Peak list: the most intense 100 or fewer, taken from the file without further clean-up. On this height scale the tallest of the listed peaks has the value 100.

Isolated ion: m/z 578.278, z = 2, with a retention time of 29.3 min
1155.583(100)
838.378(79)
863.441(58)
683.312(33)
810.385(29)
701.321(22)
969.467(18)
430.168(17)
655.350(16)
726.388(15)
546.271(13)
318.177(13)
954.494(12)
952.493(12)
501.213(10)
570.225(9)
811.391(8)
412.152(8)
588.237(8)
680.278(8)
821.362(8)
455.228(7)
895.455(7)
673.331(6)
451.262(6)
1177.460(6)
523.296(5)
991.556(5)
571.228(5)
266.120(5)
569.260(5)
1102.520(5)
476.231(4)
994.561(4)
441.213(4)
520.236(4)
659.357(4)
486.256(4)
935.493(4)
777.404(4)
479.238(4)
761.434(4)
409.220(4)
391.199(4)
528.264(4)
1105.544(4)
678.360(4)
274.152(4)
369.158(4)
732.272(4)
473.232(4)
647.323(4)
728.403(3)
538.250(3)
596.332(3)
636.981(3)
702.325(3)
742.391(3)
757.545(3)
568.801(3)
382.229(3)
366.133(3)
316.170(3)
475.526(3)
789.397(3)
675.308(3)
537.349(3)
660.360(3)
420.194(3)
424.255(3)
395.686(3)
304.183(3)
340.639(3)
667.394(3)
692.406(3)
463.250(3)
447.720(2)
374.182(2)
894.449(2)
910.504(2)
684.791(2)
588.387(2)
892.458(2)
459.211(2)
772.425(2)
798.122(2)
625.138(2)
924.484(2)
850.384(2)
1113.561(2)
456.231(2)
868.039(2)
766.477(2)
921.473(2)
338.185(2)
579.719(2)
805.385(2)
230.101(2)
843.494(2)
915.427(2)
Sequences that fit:
  YEHASIHLW (0.99)
Share of listed intensity explained: 49%
Bonds covered: 7 of 8
Protein's organism: Homo sapiens
Matched peaks:
  318.177 y2
  338.185 int(SIH)
  409.220 int(HASI)
  412.152 b3-H2O
  430.168 b3
  451.262 int(SIHL)
  455.228 y3
  456.231 y3 isotope
  476.231 b8++
  501.213 b4
  569.260 p-H2O++
  570.225 b5-H2O
  571.228 b5-H2O isotope
  588.237 b5
  655.350 y5
  673.331 a6
  683.312 b6-H2O
  701.321 b6
  702.325 b6 isotope
  726.388 y6
  810.385 a7
  811.391 a7 isotope
  838.378 b7
  863.441 y7

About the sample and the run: Taxon: Homo sapiens. Conditions of this sample: material: pleural effusion cells; clinical group: epithelioid malignant pleural mesothelioma; extract: HLA class I peptides (W6/32 immunoprecipitation). Data were acquired on peptides that had not been treated with a protease. Spectra from Bruker Daltonics timsTOF series.